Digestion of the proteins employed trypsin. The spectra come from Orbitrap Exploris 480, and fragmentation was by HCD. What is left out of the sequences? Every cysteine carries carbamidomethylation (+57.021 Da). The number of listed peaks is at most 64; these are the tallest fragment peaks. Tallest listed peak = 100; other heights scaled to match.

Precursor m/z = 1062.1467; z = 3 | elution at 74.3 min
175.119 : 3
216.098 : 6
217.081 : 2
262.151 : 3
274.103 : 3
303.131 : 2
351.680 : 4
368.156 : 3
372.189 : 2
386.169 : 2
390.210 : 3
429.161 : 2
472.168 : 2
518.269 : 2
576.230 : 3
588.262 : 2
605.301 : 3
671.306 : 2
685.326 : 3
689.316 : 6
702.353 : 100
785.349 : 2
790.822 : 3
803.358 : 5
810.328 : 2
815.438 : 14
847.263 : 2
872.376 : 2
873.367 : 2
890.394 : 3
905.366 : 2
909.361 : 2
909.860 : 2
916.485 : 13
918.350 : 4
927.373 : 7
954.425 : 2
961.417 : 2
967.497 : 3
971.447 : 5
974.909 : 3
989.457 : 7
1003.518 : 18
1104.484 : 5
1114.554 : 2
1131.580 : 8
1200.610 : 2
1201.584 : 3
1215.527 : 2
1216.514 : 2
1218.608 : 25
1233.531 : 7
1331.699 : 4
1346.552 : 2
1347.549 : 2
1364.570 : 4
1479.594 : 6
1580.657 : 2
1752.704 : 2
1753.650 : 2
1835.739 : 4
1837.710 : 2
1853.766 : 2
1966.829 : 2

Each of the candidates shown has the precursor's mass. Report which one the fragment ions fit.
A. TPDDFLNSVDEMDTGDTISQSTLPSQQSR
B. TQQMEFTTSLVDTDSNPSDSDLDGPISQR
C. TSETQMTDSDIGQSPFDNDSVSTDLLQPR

Candidate A. Per candidate, the matched b and y ions number 26 for A, 2 for B and 1 for C.

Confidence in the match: 0.99
Ion assignments: y(1) +R 175.119; y(2) +S 262.151; y(3) +Q 390.210; y(4) +Q 518.269; y(5) +S 605.301; y(6) +P 702.353; y(6)++ 351.680; y(7) +L 815.438; y(8) +T 916.485; y(9) +S 1003.518; y(10) +Q 1131.580; y(11) +S 1218.608; y(12) +I 1331.699; b(4) 429.161; b(5) +F 576.230; b(6) +L 689.316; b(7) +N 803.358; b(8) +S 890.394; b(9) +V 989.457; b(10) +D 1104.484; b(11) +E 1233.531; b(12) +M 1364.570; b(13) +D 1479.594; b(14) +T 1580.657; b(16) +GD 1752.704; b(18) +TI 1966.829; y(6)-NH3 685.326; y(10)-NH3 1114.554; y(11)-H2O 1200.610; y(11)-NH3 1201.584; b(6)-H2O 671.306; b(7)-H2O 785.349; b(8)-H2O 872.376; b(8)-NH3 873.367; b(9)-H2O 971.447; b(11)-H2O 1215.527; b(11)-NH3 1216.514; b(12)-H2O 1346.552; b(12)-NH3 1347.549; b(17)-H2O 1835.739; internal-SQ 216.098; internal-DT 217.081; internal-DTG 274.103; internal-SQS 303.131